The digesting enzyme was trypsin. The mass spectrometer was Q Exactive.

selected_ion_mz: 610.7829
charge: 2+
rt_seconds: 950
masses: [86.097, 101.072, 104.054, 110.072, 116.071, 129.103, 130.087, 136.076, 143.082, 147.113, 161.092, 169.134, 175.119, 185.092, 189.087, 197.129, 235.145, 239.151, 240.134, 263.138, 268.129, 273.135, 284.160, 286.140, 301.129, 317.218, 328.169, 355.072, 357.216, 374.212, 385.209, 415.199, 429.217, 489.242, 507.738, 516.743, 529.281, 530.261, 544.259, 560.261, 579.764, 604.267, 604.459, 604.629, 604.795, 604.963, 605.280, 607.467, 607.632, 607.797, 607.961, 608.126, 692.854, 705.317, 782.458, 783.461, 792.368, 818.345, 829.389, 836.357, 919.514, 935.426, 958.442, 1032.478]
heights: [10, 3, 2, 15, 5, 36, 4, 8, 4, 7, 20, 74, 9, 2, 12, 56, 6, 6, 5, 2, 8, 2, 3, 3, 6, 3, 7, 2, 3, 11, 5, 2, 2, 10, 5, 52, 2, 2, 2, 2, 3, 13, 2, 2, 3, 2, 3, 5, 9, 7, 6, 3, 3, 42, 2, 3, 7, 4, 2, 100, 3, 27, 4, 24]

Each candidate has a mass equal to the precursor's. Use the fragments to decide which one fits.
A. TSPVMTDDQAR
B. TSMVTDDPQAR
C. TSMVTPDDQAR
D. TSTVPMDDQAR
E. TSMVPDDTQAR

The answer is TSPVMTDDQAR, option A. Matches among the b and y ions: 13 for A, 6 for B, 8 for C, 8 for D and 7 for E.

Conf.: confident
Fragment matches: 101.072 = Imm-Q, 104.054 = Imm-M, 161.092 = a2, 169.134 = int PV-28, 175.119 = y1, 185.092 = int SP, 189.087 = b2, 197.129 = int PV, 268.129 = b3-18, 284.160 = int SPV, 286.140 = b3, 328.169 = int PVM, 357.216 = a4, 374.212 = y3, 385.209 = b4, 415.199 = int SPVM, 429.217 = int PVMT, 489.242 = y4, 507.738 = y9-18^2+, 516.743 = y9^2+, 560.261 = y10^2+, 604.267 = y5, 705.317 = y6, 818.345 = y7-18, 836.357 = y7, 935.426 = y8, 1032.478 = y9